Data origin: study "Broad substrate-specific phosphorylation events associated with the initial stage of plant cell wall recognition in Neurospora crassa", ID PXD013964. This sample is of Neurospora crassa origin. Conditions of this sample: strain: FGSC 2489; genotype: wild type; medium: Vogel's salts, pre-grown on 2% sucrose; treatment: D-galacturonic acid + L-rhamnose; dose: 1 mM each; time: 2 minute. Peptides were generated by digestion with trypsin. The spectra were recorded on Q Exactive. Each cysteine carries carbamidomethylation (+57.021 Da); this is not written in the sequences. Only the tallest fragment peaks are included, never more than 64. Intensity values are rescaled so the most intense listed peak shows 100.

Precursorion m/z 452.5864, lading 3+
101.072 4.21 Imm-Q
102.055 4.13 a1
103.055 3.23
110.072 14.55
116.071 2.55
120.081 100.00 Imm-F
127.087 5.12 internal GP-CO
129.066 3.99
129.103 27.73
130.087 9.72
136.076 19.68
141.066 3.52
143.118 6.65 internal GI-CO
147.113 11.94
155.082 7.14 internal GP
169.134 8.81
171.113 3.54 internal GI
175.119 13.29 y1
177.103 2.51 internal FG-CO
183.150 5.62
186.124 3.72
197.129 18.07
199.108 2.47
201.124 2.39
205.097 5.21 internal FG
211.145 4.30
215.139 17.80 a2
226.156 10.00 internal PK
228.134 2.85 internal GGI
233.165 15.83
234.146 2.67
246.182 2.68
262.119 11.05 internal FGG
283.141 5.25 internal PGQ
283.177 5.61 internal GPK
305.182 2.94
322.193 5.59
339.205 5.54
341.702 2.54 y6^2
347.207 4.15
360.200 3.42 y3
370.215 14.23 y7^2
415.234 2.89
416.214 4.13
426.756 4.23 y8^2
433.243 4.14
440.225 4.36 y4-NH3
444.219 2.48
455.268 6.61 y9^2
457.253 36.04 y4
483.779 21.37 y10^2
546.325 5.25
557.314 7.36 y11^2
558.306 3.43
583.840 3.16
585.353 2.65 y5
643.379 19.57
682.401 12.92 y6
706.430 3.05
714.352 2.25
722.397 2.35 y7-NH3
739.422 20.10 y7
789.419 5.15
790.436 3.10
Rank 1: ELFGGIGPKPGQR
Confidence: very strong
Share of listed intensity explained: 59% | Bond coverage: 10 of 12 | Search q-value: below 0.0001 | Protein: ethanolamine-phosphate cytidylyltransferase (NCU04289, Q1K782) | Position in protein: 231-243 | Neutral mass: 1354.737 Da | Order not fixed by the main ion series: E1-L2, G11-Q12